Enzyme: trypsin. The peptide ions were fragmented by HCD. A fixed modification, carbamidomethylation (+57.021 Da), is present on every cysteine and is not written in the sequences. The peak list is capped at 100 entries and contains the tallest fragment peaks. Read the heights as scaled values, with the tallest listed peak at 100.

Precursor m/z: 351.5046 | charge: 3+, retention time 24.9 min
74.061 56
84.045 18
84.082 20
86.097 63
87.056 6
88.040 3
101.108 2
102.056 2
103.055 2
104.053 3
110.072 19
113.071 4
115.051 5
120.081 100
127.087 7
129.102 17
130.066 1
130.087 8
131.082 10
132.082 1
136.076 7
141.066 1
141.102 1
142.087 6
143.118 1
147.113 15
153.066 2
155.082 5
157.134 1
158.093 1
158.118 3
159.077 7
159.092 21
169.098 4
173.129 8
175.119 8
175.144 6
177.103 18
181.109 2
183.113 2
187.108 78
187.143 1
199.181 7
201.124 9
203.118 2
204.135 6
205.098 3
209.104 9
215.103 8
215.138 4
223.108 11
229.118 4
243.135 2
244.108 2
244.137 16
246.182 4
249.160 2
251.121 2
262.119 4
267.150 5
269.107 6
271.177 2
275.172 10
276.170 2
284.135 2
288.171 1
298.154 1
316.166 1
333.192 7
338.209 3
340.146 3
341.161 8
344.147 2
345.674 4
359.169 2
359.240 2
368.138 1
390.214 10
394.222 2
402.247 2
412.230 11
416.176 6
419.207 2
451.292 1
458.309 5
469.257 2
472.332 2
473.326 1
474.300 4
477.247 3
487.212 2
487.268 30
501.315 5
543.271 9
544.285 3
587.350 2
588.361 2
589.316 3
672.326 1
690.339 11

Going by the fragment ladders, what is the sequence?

The precursor has m/z 351.5046 and charge 3+, which gives a neutral mass of 1051.492 Da.

y ions: C-terminus first, starting mass water plus a proton (19.018):
y1 147.113: +128.095 = K
y2 204.135: +57.022 = G
y3 275.172: +71.037 = A
y4 412.230: +137.058 = H
y5 543.271: +131.041 = M
y6 690.339: +147.068 = F
Final y -> MH+: 362.16 = a gap (residues unknown)

What the steps support is [362.16 Da]FMHAGK; they leave the rest open.

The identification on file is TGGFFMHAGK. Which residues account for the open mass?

Gap 362.16 -> TGGF (362.159)
Calculated mass 1051.491 Da; observed 1051.492 Da.

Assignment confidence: high
Annotated peaks: y1²⁺ = 74.061, imm K-NH3 = 84.082, internal GG-CO = 87.056, imm K = 101.108, imm M = 104.053, imm H = 110.072, internal GG = 115.051, imm F = 120.081, y1-H2O = 129.102, y1-NH3 = 130.087, a2 = 131.082, b2-H2O = 141.066, y1 = 147.113, b2 = 159.077, internal GF-CO = 177.103, internal HA-CO = 181.109, y2-NH3 = 187.108, y2 = 204.135, internal GF = 205.098, internal HA = 209.104, internal GGF = 262.119, internal MH = 269.107, y3 = 275.172, internal MHA = 340.146, y6²⁺ = 345.674, y4-H2O = 394.222, y4 = 412.230, internal FMH = 416.176, y7²⁺ = 419.207, internal FMHA = 487.212, y5 = 543.271, y6 = 690.339